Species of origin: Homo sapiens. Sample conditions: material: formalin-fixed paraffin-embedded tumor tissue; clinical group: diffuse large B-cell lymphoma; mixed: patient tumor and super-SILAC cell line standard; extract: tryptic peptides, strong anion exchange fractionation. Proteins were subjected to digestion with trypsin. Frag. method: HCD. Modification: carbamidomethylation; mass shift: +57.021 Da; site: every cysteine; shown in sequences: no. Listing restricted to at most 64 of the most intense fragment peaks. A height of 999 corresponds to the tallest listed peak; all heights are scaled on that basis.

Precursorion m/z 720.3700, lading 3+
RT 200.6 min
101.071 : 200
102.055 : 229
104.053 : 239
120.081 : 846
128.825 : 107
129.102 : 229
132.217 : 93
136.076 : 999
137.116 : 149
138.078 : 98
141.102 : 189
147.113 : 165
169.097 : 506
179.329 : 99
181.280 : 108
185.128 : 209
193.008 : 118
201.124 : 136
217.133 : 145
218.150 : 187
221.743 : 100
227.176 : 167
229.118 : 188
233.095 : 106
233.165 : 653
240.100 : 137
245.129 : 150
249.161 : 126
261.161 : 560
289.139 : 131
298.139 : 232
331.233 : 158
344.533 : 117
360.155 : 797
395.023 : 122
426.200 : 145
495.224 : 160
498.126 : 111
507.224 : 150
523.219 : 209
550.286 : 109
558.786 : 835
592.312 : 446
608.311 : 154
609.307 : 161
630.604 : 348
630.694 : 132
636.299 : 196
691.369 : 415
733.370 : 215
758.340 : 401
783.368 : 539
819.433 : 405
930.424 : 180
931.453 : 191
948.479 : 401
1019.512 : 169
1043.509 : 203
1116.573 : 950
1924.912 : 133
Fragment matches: 147.113 is y_1+, 218.150 is y_2+, 331.233 is y_3+, 592.312 is y_5+, 691.369 is y_6+, 819.433 is y_7+, 948.479 is y_8+, 1019.512 is y_9+, 1116.573 is y_10+, 558.786 is y_10++, 261.161 is b_2+, 930.424 is b_7+, 1043.509 is b_8+, 129.102 is y_1-H2O+, 201.124 is y_2-NH3+, 931.453 is y_8-NH3+, 550.286 is y_10-NH3++, 1924.912 is b_16-NH3+, 233.165 is a_2+, 141.102 is int. PA-CO, 169.097 is int. PA, 185.128 is int. IA, 217.133 is int. FP-CO, 245.129 is int. FP, 298.139 is int. PAE, 360.155 is int. PFD, 426.200 is int. PAEQ, 507.224 is int. FPFD, 523.219 is int. PFDY, 636.299 is int. PFDYL, 101.071 is Q immonium, 102.055 is E immonium, 120.081 is F immonium, 136.076 is Y immonium
Candidate: FIFPFDYLPAEQVCTIAK (confidence 99%)
Molecular formula: C104H151N21O27S; Monoisotopic mass: 2158.0809 Da; Error: +3.4 ppm; Backbone bonds with an ion: 11 of 17; Protein: Dysferlin (DYSF, O75923); Measured neutral mass: 2158.088 Da